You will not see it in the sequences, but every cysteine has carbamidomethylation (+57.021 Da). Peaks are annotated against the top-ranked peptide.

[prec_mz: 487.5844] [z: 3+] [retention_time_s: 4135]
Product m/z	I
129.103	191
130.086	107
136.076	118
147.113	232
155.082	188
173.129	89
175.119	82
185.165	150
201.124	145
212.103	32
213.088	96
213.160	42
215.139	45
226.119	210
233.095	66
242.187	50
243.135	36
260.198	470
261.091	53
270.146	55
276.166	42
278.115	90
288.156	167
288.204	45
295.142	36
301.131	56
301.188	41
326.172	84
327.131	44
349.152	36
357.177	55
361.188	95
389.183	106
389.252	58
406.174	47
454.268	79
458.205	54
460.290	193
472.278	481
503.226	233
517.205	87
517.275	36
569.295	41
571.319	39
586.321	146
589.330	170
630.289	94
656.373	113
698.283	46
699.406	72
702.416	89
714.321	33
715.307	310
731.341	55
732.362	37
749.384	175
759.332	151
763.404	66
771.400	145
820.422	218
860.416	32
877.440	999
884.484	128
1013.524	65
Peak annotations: 136.076: imm(Y) | 175.119: y1 | 276.166: y2 | 301.131: b2 | 389.252: y3 | 460.290: y4 | 517.205: b4 | 571.319: y5-H2O | 589.330: y5 | 630.289: b5 | 702.416: y6 | 731.341: a6 | 759.332: b6
Hits:
* HYSELELEAITR, probability 99%
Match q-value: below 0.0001 | Measured neutral mass: 1459.731 Da | Order not shown by the fragments: H1-Y2, S3-E4

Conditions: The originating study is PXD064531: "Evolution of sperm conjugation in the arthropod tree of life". The proteins were cleaved with trypsin. What were the spectra measured on? Orbitrap Fusion Lumos.